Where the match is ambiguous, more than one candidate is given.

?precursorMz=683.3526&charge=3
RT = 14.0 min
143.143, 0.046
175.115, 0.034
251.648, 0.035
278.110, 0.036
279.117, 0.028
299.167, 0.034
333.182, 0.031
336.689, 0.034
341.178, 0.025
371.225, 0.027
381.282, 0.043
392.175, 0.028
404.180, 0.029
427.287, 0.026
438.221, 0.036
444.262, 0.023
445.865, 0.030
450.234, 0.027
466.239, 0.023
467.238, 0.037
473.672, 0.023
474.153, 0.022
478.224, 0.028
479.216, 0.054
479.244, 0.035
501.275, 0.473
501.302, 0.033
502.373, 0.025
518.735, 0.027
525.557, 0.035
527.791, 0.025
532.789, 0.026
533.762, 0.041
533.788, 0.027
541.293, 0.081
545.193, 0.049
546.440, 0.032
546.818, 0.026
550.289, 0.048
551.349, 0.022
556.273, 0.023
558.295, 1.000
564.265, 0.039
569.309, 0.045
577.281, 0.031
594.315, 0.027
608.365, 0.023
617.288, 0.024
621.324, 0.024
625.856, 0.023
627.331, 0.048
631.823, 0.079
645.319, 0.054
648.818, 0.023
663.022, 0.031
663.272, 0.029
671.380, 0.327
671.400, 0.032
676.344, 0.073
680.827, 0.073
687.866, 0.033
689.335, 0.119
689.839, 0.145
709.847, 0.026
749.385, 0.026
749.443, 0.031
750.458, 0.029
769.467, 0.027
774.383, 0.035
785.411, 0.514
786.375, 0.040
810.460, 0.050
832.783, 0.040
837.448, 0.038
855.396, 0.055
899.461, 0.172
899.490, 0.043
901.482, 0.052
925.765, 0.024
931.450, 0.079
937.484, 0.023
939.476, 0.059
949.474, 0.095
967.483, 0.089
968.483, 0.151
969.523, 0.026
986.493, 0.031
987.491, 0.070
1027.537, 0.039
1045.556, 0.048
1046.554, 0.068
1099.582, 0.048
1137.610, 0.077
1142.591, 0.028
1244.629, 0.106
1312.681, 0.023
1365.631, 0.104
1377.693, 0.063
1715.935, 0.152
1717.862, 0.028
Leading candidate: ANM[Oxidation]PDKIISLYN[Deamidated]IGPAASR (0.85)
Formula: C89H146N24O29S; Monoisotopic mass: 2047.0408 Da; Precursor error: -2.4 ppm; Explained intensity: 53%; Backbone bonds with an ion: 12 of 18; Precursor neutral mass: 2047.036 Da
Peak identities:
175.115  y1 +R
333.182  y3 +AS
501.275  y5 +PA
558.295  y6 +G
671.380  y7 +I
949.474  y9 +YN[Deamidated]
1715.935  y16
545.193  b5
786.375  b7 +KI
899.461  b8 +I
450.234  b8^2+
986.493  b9 +S
1099.582  b10 +L
550.289  b10^2+
631.823  b11^2+ +Y
1377.693  b12 +N[Deamidated]
689.335  b12^2+
774.383  b14^2+ +IG
937.484  b18^2+
931.450  y9-H2O
466.239  y9-H2O^2+
968.483  b9-H2O
541.293  b10-H2O^2+
1244.629  b11-H2O
680.827  b12-NH3^2+
341.178  PDK internal
427.287  IISL internal
689.839  b12^2+ isotope

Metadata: The proteins underwent trypsin digestion. Fragmentation: CID; instrument: timsTOF Pro.